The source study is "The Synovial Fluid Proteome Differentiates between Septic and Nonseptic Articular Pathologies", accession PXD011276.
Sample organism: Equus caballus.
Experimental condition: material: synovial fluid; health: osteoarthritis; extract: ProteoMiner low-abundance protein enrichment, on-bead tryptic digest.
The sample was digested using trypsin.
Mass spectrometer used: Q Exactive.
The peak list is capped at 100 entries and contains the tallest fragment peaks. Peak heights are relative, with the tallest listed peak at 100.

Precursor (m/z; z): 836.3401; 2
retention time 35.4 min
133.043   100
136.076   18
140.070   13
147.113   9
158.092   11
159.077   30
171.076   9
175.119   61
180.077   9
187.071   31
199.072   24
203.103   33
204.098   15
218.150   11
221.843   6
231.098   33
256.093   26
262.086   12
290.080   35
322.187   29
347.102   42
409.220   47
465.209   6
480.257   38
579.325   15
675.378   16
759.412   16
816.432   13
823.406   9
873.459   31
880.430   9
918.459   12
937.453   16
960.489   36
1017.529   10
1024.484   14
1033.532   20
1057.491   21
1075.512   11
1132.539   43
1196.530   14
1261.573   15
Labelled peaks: {"175.12": "y1", "322.19": "y2", "409.22": "y3", "480.26": "y4", "579.33": "y5", "823.41": "y7", "880.43": "y8", "937.45": "y9", "1024.48": "y10", "1196.53": "y12", "187.07": "b2", "347.10": "b3", "158.09": "y1-NH3", "759.41": "y7-CH4SO", "816.43": "y8-CH4SO", "873.46": "y9-CH4SO", "960.49": "y10-CH4SO", "1075.51": "y11-CH4SO", "1132.54": "y12-CH4SO", "1261.57": "y13-CH4SO", "159.08": "a2", "133.04": "immonium C(cam)"}
Potential peptides:
#1 DAC(+57.02)EGDSGGPM(+15.99)VASFR: secure
Modified residues: carbamidomethylation on C3 and oxidation on M11
Formula: C66H102N20O27S2
Calculated monoisotopic mass: 1670.6665 Da
Mass error: -0.5 ppm
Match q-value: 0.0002
Precursor neutral mass: 1670.666 Da
Residues the ladder does not order: D1-A2, G5-D6, P10-M11